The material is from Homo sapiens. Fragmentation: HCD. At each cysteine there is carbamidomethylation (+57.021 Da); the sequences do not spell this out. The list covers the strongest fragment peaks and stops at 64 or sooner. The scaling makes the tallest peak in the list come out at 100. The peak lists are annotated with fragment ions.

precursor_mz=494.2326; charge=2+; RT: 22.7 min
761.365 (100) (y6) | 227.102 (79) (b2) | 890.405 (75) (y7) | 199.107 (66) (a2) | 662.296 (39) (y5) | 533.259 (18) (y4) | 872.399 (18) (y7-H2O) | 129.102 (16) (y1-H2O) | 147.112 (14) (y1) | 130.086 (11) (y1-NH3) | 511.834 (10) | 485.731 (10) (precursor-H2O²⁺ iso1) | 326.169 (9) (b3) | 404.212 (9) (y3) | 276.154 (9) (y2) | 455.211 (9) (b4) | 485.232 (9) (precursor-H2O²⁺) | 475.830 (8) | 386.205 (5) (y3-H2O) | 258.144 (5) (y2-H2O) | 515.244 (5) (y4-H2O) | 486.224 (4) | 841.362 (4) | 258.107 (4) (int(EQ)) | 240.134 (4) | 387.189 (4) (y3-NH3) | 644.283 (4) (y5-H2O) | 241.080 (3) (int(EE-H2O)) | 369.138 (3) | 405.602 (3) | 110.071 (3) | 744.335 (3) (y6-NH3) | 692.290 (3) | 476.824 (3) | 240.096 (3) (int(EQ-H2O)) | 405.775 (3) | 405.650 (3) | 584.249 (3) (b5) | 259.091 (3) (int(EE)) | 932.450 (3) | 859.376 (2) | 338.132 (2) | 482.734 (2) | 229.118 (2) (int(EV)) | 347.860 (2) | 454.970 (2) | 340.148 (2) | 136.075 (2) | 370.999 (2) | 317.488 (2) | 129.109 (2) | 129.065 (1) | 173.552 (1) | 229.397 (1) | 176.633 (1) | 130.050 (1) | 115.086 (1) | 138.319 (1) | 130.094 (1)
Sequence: PEVEEQEK, probability 0.99
Modified residues: none
Formula: C41H66N10O18
Calculated mass: 986.4557 Da
Intensity explained: 86%
Backbone bonds with an ion: 7 of 7
Organism: Homo sapiens